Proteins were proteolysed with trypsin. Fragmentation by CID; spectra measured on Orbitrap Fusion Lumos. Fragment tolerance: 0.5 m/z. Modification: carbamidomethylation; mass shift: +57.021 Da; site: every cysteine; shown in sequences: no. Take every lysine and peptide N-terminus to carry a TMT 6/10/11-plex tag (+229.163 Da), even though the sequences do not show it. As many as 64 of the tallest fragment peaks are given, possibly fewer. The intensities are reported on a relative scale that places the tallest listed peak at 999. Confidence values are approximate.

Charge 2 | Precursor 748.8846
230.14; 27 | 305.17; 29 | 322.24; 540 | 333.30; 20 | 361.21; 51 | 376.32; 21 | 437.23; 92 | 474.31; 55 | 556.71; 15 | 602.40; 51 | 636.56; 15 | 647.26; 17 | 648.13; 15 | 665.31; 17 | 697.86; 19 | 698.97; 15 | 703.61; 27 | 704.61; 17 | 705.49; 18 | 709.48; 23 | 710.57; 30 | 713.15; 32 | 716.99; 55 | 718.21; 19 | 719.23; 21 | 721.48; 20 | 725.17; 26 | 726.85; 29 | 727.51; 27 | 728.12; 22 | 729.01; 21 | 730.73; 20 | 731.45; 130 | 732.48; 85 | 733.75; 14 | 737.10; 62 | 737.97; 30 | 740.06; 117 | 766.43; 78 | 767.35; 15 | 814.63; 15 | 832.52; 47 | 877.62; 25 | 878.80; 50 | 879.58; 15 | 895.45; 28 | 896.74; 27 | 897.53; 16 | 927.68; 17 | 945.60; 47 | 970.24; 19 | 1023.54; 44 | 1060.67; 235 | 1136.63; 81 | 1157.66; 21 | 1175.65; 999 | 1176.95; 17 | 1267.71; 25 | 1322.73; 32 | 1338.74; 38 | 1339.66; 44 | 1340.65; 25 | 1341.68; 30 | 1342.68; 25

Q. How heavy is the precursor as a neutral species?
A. Applying (m/z − 1.00728) × 2 yields 1495.755 Da.

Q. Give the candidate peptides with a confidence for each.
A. MIQETLDDFR, probability 99%

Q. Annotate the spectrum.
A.
ion	m/z
y2 +FR	322.24
y3 +D	437.23
y6 +TLD	766.43
y7 +E	895.45
y8 +Q	1023.54
y9 +I	1136.63
b1 +M	361.21
b2 +I	474.31
b3 +Q	602.40
b4 +E	731.45
b5 +T	832.52
b6 +L	945.60
b7 +D	1060.67
b8 +D	1175.65
b9 +F	1322.73
y2-NH3	305.17
b8-H2O	1157.66
precursor-H2O++	740.06
y6 isotope	767.35

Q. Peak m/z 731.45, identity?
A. That peak, m/z 731.45, is b4: the first 4 residues (MIQE), charge 1+.

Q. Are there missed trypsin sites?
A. No.

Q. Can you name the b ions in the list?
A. b1, b2, b3, b4, b5, b6, b7, b8 and b9.